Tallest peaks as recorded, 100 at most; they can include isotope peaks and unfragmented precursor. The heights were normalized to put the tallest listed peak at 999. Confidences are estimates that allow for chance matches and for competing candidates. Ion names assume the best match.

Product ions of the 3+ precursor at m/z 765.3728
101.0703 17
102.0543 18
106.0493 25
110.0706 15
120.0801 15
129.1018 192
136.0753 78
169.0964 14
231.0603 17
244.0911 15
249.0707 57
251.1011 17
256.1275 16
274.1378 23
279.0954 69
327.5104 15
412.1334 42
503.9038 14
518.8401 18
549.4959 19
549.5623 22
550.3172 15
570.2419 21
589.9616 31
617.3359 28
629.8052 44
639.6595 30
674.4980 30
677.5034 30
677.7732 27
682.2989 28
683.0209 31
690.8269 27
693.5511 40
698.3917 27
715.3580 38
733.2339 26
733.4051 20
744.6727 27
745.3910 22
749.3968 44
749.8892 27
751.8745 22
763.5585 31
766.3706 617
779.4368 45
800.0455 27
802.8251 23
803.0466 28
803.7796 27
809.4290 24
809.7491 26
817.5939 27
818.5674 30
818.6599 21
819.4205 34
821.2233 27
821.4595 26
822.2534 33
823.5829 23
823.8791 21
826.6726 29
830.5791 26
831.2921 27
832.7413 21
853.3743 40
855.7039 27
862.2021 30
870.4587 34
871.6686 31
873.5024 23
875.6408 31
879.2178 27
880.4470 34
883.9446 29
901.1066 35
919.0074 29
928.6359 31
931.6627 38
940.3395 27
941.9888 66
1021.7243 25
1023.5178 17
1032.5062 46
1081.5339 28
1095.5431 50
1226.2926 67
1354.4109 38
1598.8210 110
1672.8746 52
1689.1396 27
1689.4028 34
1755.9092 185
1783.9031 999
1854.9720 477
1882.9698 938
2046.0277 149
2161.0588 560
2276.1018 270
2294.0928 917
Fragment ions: 101.0703: imm Q, 102.0543: imm E, 110.0706: imm H, 120.0801: imm F, 136.0753: imm Y, 231.0603: y(2)-H2O, 249.0707: y(2), 251.1011: int. YD-CO, 256.1275: int. PTG, 279.0954: int. YD, 412.1334: y(3), 745.3910: b(7), 749.3968: b(14)(2+), 819.4205: b(16)-H2O(2+), 823.8791: y(15)(2+), 883.9446: b(17)-NH3(2+), 941.9888: b(18)(2+), 1023.5178: b(19)(2+), 1032.5062: b(10), 1598.8210: b(15), 1755.9092: a(17), 1783.9031: b(17), 1854.9720: a(18), 1882.9698: b(18), 2046.0277: b(19), 2161.0588: b(20), 2294.0928: prec
ID: FGVRTSPTGEKVTHTGQVYDD
Confidence in the match: 90%
PTMs: none | Molecular formula: C99H152N28O35 | Precursor error: -0.4 ppm | Matched intensity: 62% | Backbone bonds with an ion: 9 of 20 | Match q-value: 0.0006 | Organism: Bos taurus | Order not fixed by the main ion series: F1-S6, T8-E10, K11-H14, G16-Q17

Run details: The sample originates from Bos taurus. Keep in mind that nobody digested this sample with a protease before measuring it.